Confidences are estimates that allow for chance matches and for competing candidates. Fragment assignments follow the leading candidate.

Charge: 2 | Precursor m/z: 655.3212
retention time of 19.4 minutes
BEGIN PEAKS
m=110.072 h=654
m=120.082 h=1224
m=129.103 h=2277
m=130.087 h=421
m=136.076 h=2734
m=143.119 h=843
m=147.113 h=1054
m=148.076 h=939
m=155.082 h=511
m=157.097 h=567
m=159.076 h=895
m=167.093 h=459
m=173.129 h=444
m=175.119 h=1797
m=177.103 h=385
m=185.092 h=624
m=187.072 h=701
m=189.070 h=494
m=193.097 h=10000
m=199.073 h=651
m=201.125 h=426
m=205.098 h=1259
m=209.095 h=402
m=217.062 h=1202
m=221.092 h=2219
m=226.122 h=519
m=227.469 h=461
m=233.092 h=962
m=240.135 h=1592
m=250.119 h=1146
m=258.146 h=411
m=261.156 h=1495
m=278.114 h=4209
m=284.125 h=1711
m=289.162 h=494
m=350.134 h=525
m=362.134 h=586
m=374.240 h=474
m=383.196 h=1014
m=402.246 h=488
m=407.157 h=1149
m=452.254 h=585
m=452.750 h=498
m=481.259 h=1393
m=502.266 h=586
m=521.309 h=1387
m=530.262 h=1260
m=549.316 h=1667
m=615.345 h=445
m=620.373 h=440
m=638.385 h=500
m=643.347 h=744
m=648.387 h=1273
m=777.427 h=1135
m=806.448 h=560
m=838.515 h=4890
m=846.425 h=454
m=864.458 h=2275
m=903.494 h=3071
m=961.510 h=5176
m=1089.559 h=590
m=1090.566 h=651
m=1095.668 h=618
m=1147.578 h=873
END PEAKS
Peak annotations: y(1)+ +K 147.113, y(2)+ +N 261.156, y(3)+ +I 374.240, y(4)+ +F 521.309, y(5)+ +V 620.373, y(7)+ +GE 806.448, y(8)+ +P 903.494, y(8)++ 452.254, y(10)+ +GE 1089.559, b(1)+ +(cam)-Y 221.092, b(2)+ +G 278.114, b(3)+ +E 407.157, y(1)-H2O+ 129.103, y(1)-NH3+ 130.087, a(1)+ 193.097, a(2)+ 250.119, int(PG) 155.082, int(GE-CO) 159.076, int(GE) 187.072, int(GEP) 284.125, int(PGEV) 383.196, int(PGEVF) 530.262, int(PGEVFI) 643.347, immonium F 120.082, immonium Y 136.076, y(10)+ M+1 1090.566
Matches:
#1 (cam)-YGEPGEVFINK - moderate, 80%
#2 YGE(cam)PGEVFINK - very weak, 5%
#3 something unlisted - very weak, 15%
The site of the modification is ambiguous.
Source protein: Splicing factor, proline- and glutamine-rich (SFPQ, P23246); Observed mass: 1308.628 Da

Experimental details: In terms of species, the sample is from Homo sapiens. For digestion, trypsin was used. Acquired on Q Exactive HF with HCD.